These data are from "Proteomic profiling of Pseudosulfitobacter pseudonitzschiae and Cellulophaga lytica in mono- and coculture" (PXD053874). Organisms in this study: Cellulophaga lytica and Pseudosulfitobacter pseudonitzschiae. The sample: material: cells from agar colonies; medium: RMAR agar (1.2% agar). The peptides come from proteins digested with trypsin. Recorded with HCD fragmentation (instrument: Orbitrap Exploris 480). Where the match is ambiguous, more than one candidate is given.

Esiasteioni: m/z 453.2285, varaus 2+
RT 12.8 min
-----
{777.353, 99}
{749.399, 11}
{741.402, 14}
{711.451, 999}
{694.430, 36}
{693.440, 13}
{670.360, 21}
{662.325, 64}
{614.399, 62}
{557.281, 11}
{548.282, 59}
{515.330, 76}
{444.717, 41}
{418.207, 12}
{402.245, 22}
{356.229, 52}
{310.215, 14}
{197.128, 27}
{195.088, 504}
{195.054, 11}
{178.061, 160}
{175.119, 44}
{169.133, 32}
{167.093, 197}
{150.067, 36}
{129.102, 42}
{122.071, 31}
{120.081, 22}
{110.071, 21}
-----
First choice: KDNPFER
Confidence: strong, 90%
PTMs: none | Chemical formula: C39H60N12O13 | Calculated mass: 904.4403 Da | Precursor mass error: +2.4 ppm | Intensity explained: 12% | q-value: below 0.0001 | Protein: Peptidase M1 membrane alanine aminopeptidase (Celly_1304, F0RH91) | Location: 402-408 | Protein's organism: Cellulophaga lytica | Stretches of unproven order: P4-E6
Annotated peaks: 175.119 (y1) | 548.282 (y4) | 662.325 (y5) | 777.353 (y6) | 444.717 (p-NH3 2+) | 120.081 (immonium F)
Further peaks fit a co-eluting peptide: GHPVLLNR (2+, m/z 453.27): 195.088 (b2) | 402.245 (y3) | 515.330 (y4) | 614.399 (y5) | 711.451 (y6)